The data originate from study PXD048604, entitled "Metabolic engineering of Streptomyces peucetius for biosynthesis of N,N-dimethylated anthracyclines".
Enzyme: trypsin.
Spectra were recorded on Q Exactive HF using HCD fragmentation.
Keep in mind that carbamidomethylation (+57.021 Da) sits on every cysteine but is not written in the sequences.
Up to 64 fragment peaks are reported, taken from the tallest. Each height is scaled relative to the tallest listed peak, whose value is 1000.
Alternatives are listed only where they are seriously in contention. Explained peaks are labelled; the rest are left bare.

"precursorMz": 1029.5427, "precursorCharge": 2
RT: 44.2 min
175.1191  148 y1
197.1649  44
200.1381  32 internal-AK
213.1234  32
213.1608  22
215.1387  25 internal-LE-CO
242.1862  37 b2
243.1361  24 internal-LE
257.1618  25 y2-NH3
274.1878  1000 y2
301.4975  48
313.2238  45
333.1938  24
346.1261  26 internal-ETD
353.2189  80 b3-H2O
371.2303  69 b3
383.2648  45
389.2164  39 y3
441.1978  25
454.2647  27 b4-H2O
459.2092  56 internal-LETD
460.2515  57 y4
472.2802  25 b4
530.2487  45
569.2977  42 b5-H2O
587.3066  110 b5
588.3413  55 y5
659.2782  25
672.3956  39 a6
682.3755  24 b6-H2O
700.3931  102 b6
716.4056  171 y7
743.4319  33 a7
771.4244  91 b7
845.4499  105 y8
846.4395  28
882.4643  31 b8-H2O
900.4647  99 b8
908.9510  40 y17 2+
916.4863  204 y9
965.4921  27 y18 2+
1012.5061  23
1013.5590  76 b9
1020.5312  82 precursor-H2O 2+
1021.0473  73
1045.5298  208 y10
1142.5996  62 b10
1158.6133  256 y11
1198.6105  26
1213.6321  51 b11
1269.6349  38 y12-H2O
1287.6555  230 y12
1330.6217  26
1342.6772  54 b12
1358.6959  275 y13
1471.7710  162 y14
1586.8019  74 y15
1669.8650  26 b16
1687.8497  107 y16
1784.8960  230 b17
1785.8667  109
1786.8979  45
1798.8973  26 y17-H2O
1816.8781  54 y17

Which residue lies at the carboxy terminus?
Residue: arginine (R).

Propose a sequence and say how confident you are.
KLETDLAELEAEGAKADVR (prob. 99%)

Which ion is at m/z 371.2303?
The ion at m/z 371.2303 is b3, corresponding to the first 3 residues (KLE), charge 1+.